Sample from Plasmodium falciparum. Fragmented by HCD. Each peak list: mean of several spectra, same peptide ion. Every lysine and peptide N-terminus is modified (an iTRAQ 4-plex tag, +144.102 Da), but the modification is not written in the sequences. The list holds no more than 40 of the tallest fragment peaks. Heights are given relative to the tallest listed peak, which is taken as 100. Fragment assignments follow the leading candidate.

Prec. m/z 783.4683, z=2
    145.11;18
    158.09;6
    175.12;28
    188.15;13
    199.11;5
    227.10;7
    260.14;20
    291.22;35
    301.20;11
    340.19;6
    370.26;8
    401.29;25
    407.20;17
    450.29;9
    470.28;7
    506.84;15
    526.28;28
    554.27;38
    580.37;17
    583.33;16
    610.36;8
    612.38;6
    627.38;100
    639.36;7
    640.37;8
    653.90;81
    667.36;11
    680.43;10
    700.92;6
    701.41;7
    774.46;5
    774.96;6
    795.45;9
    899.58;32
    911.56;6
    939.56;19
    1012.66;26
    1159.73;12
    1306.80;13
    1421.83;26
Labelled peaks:
145.11 whole tag
158.09 y1-NH3
175.12 y1
199.11 int. PE-CO
227.10 int. PE
260.14 b1
340.19 int. PEL
370.26 int. KP
401.29 y3
407.20 b2
450.29 y6^2+
470.28 b5^2+
506.84 y7^2+
526.28 a3
554.27 b3
580.37 y8^2+
583.33 b7^2+
610.36 y5-NH3
612.38 int. LKPE
627.38 y5
639.36 a4
653.90 y9^2+
667.36 b4
680.43 int. FFLK
774.46 precursor-H2O^2+
774.96 precursor-NH3^2+
899.58 y6
911.56 a5
939.56 b5
1012.66 y7
1159.73 y8
1306.80 y9
Shortlist:
1. DFFLKPELLR, probability 0.99
Mods: only the fixed ones | Calculated monoisotopic mass: 1564.9221 Da | Matched intensity: 84% | Bonds covered: 7 of 9 | Stretches of unproven order: P6-E7